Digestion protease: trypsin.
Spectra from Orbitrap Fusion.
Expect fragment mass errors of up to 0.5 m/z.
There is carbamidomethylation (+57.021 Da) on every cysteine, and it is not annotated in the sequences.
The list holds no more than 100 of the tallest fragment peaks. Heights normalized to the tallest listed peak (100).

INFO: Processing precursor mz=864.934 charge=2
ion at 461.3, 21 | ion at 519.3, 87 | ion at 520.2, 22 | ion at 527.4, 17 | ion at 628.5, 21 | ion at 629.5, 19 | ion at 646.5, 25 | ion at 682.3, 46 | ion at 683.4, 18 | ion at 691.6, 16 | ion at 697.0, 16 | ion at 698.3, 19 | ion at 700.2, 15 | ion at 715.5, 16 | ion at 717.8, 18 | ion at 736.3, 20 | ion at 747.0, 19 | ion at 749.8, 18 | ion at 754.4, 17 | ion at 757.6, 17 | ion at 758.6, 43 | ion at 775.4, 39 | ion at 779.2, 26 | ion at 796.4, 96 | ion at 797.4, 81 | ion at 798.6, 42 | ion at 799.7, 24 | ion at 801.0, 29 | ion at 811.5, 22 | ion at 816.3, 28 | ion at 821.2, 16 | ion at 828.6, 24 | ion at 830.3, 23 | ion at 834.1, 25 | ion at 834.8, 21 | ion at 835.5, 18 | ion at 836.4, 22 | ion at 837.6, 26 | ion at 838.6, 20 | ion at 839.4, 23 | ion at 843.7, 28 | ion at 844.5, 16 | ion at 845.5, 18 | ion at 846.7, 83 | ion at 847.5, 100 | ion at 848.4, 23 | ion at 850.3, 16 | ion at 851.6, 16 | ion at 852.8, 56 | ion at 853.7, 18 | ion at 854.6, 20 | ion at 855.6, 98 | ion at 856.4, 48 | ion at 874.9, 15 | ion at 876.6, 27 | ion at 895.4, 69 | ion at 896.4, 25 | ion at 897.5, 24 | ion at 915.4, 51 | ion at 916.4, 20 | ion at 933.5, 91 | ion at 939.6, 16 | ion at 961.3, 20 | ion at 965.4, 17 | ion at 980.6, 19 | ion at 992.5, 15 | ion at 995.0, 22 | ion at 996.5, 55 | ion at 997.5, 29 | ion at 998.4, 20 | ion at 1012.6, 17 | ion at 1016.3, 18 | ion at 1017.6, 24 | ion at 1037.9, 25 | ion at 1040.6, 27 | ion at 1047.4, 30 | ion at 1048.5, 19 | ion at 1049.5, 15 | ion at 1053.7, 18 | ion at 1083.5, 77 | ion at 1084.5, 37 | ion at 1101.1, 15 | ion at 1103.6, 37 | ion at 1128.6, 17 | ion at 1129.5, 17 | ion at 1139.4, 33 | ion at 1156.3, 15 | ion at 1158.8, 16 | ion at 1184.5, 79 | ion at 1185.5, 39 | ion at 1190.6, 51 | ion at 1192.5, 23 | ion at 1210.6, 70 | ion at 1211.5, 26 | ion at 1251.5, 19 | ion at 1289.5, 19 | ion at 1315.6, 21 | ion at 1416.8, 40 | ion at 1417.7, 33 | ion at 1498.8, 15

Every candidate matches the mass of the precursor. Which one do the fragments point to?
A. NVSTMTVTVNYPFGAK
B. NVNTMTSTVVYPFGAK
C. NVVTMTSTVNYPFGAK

Result: C, NVVTMTSTVNYPFGAK. The b and y ions that match come to 10 for A, 5 for B and 15 for C.

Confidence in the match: 99%
Explained peaks:
* 796.4 = y7
* 933.5 = b9
* 519.3 = y5
* 1184.5 = y11
* 1083.5 = y10
* 1210.6 = b11
* 895.4 = y8
* 996.5 = y9
* 682.3 = y6
* 758.6 = y14++
* 1416.8 = y13
* 1185.5 = y11 13C
* 1084.5 = y10 13C
* 1417.7 = y13 13C
* 1047.4 = b10
* 997.5 = y9 13C
* 816.3 = b8-H2O
* 1211.5 = b11 13C
* 896.4 = y8 13C
* 1192.5 = b11-H2O
* 520.2 = y5 13C
* 1315.6 = y12
* 1289.5 = b12-H2O
* 1048.5 = b10 13C
* 683.4 = y6 13C
* 527.4 = b5-H2O